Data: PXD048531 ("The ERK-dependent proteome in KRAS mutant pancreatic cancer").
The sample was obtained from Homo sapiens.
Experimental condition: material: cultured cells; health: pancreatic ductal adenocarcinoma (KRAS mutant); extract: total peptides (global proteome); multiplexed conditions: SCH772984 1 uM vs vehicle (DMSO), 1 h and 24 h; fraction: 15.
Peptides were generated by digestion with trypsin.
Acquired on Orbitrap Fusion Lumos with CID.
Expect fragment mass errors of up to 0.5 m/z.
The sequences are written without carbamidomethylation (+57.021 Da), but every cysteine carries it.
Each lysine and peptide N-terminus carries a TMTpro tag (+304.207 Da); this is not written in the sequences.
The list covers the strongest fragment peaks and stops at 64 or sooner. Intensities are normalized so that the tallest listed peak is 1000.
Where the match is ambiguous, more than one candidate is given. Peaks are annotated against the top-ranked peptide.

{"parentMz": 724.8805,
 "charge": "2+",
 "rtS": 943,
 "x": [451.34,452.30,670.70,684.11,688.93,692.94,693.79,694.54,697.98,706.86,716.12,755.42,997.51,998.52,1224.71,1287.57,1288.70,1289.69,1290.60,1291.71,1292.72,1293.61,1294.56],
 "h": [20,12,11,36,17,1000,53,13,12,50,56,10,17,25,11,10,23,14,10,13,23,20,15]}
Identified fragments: 716.12 precursor-H2O²⁺, 998.52 b_6, 451.34 y_1, 755.42 b_4
Assignment: M[+15.9949]SSENEK (high)
Modified residues: oxidation on M1
Chemical formula: C47[13C]14H103N11[15N]4O22S
Calculated monoisotopic mass: 1447.7474 Da
Mass error: -0.7 ppm
Bond coverage: 2 of 6
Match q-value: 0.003
Organism: Homo sapiens
Measured neutral mass: 1447.746 Da
Order not shown by the fragments: M1-E4, N5-E6